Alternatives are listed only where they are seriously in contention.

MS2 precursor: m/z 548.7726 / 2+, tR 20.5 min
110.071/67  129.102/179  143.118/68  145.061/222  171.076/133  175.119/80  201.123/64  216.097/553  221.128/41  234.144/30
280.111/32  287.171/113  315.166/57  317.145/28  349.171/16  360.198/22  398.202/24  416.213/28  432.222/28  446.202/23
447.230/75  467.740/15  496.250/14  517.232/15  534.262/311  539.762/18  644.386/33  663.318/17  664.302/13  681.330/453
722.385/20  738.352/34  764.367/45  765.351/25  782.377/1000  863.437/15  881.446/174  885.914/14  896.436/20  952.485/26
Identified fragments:
782.377  y7
216.097  b3
681.330  y6
534.262  y5
145.061  b2
881.446  y8
287.171  a4
175.119  y1
447.230  y4
201.123  internal-VT
315.166  b4
764.367  y7-H2O
432.222  y8-H2O++
416.213  b5
952.485  y9
765.351  y7-NH3
398.202  b5-H2O
360.198  y3
539.762  p-H2O++
663.318  y6-H2O
863.437  y8-H2O
467.740  y9-H2O++
517.232  y5-NH3
496.250  y10-H2O++
664.302  y6-NH3
Candidates:
  SGAVTFSSQGR (very high)
Mass error: -0.2 ppm; Backbone bonds with an ion: 8 of 10; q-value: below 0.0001; Source protein: WD repeat and HMG-box DNA-binding protein 1 (WDHD1, O75717); Protein positions: 900-910; Precursor neutral mass: 1095.531 Da

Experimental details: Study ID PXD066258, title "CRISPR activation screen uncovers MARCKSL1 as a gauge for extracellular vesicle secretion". The sample originates from Homo sapiens. Proteins were digested with trypsin. Method used for fragmentation: HCD.